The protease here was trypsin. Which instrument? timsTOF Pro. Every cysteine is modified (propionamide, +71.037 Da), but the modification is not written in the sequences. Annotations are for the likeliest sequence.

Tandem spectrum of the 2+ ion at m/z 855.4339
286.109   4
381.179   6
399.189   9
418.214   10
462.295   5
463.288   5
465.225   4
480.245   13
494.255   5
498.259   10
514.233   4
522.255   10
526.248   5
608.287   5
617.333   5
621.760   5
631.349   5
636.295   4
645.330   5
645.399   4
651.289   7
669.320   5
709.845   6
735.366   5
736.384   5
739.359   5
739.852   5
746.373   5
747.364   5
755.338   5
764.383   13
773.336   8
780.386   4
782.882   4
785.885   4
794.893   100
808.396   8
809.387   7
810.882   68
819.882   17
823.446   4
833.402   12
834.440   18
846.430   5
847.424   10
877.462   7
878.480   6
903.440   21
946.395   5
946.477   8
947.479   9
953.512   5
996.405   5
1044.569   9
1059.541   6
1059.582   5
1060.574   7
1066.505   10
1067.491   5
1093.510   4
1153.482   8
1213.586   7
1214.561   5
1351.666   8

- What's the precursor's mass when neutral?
  1708.853 Da, calculated as (m/z − 1.00728) × 2.

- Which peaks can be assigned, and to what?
  465.225  y8-NH3++
522.255  b4
631.349  y5
651.289  b5
709.845  b12-NH3++
736.384  a6
746.373  y6
747.364  b6-NH3
764.383  b6
833.402  y7
846.430  parent-H2O++
877.462  b7
946.477  y8
947.479  b8-NH3
1059.582  y9
1351.666  y11

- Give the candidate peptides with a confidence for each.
  TKEYELLSDELNQK
Match confidence: almost certain
Lower-ranked matches: none in contention